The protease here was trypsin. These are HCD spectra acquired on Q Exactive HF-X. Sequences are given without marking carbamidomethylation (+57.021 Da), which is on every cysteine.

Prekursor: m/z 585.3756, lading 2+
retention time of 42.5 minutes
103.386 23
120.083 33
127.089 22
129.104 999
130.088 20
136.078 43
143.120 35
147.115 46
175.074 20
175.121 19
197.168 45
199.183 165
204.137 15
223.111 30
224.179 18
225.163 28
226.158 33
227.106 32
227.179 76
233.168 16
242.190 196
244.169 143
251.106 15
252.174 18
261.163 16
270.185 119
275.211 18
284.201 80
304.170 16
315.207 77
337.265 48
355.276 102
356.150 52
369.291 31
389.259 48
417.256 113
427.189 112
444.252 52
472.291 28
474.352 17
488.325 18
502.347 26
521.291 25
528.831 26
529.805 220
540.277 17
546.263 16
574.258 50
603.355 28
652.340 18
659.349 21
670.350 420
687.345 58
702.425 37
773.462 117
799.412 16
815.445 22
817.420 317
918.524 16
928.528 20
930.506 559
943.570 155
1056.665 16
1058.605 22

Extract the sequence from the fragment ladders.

The precursor m/z of 585.3756 at charge 2+ translates to a neutral mass of 1168.737 Da.

y series, reading in from the C-terminus, initial value water plus a proton (19.018):
y1 147.115: +128.097 = K
y2 275.211: +128.096 = K
y4 488.325: +213.114 = a mass that would fit G + R, or N + V
y5 603.355: +115.030 = D
y6 702.425: +99.070 = V
y7 773.462: +71.037 = A
y9 943.570: +170.108 = a mass that would fit A + V, or G + L/I
y10 1056.665: +113.095 = L/I
Final y -> MH+: 113.08 = L/I

For the b series, read from the N-terminus and start from a proton (1.007):
b2 227.179: +226.172 = maybe L/I + L/I
b3 284.201: +57.022 = G

Joining the ladders at b 284.201 and y 773.462: 113.09 = L/I

From these steps alone: LLGLAVD{213.114}KK. I and L are not distinguished.

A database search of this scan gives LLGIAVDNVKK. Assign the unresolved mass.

213.114 = NV (calculated 213.111)
Calculated mass 1168.718 Da; observed 1168.737 Da.

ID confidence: 99%
What each peak is:
  147.12 y1
  275.21 y2
  488.33 y4
  603.36 y5
  702.43 y6
  773.46 y7
  943.57 y9
  472.29 y9++
  1056.67 y10
  528.83 y10++
  227.18 b2
  284.20 b3
  129.10 y1-H2O
  130.09 y1-NH3
  199.18 a2